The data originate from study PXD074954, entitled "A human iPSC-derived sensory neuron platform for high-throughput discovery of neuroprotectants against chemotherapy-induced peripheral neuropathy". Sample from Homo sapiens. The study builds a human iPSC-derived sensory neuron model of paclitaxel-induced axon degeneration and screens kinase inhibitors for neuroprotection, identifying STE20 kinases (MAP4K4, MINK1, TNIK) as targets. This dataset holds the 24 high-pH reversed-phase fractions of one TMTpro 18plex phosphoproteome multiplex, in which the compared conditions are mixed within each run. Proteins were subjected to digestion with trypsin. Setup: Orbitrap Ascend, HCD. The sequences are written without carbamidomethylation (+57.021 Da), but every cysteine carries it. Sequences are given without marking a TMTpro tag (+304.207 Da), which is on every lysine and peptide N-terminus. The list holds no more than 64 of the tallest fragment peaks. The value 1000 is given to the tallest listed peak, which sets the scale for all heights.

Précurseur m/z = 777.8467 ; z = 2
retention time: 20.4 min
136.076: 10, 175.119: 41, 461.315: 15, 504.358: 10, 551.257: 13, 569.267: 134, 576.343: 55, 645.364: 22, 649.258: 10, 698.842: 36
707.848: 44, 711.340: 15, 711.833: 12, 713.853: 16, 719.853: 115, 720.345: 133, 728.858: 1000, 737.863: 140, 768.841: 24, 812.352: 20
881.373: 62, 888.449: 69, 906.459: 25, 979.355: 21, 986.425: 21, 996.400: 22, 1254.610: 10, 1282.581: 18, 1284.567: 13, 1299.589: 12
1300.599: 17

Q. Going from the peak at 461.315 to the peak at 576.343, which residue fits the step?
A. The observed gap, 115.028, agrees with the residue mass of aspartate (D), 115.027.

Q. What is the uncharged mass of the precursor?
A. Neutral mass = 2 × (m/z − 1.00728) = 1553.679 Da.

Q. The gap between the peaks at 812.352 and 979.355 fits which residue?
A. The difference is 167.003, which corresponds to serine (S) with phosphorylation, residue mass 166.998.

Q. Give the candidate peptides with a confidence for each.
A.
1. RDS(+79.97)QDGSSYR | 99%

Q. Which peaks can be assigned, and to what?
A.
ion	m/z
y1	175.119
y5	569.267
y7	812.352
y8	979.355
b1	461.315
b2	576.343
b5	986.425
y5-H2O	551.257
y8-H3PO4	881.373
y9-H3PO4	996.400
b3-H3PO4	645.364
b5-H3PO4	888.449
parent-H3PO4++	728.858
parent-H2O++	768.841
Y immonium	136.076

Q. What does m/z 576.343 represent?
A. The ion b2 gives the peak at m/z 576.343; it corresponds to the first 2 residues (RD), charge 1+.

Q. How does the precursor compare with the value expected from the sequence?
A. Theoretical m/z 777.8471; mass error -0.5 ppm.

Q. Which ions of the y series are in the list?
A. y1, y5, y7 and y8.

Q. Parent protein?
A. LIM and SH3 domain protein 1 (LASP1, Q14847), residues 144 to 153.